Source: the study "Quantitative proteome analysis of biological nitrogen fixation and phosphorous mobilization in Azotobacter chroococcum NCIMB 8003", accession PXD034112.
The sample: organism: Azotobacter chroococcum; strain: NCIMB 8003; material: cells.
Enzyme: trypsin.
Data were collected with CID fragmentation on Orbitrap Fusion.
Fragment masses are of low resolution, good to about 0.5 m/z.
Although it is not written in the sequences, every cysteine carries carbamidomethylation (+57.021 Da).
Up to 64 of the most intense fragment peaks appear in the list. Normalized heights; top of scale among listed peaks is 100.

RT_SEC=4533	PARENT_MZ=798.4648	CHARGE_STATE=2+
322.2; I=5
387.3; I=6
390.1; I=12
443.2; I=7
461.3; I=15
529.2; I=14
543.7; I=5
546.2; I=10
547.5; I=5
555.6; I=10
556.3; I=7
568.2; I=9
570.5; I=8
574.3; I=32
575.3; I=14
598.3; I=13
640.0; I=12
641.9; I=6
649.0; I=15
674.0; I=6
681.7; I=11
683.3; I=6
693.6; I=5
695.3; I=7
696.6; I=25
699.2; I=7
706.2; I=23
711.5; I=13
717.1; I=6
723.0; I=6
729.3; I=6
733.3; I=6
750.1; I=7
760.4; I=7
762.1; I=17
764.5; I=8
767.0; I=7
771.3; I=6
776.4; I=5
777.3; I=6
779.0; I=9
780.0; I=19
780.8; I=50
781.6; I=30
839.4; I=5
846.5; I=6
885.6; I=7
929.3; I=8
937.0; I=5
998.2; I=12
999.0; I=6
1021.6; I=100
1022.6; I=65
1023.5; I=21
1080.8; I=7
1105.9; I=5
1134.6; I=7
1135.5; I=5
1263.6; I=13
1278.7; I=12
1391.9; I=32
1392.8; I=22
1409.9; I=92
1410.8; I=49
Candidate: TQAALLLQQLESLPA [90%]
Formula: C71H122N18O23 | Precursor mass error: +13.8 ppm | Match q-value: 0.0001 | Order not fixed by the main ion series: T1-L6, Q9-L10, S12-L13, P14-A15
Annotation:
y(4): 387.3
a(6): 570.5
b(6): 598.3
b(7)-18: 693.6
b(7): 711.5
b(8): 839.4
y(8): 885.6
b(10): 1080.8
b(12)-18 or y(12)-17: 1278.7
b(13)-18: 1391.9
b(13): 1409.9
b(13) iso1: 1410.8